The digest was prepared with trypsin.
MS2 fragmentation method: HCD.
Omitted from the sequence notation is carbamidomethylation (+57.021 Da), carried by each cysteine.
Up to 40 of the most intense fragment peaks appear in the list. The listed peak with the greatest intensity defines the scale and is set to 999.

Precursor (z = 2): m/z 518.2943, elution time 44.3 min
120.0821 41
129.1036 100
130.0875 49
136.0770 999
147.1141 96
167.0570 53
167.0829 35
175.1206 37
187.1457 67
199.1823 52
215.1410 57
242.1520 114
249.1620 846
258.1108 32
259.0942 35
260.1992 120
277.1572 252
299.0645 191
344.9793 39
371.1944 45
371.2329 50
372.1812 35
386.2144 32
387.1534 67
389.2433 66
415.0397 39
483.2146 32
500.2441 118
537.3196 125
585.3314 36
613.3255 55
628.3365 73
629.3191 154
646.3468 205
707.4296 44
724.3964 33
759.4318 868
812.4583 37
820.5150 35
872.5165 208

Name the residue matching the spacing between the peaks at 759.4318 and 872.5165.
The match is leucine or isoleucine (L/I): gap 113.0847, residue mass 113.0841.

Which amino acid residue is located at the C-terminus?
Lysine, written K.

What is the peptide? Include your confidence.
* YLLQEQ[Deamidated]LK 98%

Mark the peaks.
129.10	y1-H2O
130.09	y1-NH3
136.08	imm Y
147.11	y1
242.15	LQ internal
249.16	a2
258.11	QE internal
259.09	EQ[Deamidated] internal
260.20	y2
277.16	b2
371.19	LQE internal
371.23	y3-H2O
372.18	EQ[Deamidated]L internal
387.15	QEQ[Deamidated] internal
389.24	y3
628.34	y5-H2O
629.32	y5-NH3
646.35	y5
759.43	y6
872.52	y7

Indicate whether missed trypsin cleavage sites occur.
It has none.

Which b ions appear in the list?
b2.

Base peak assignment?
m/z: 136.0770 | Ion: imm Y | Description: the immonium ion of tyrosine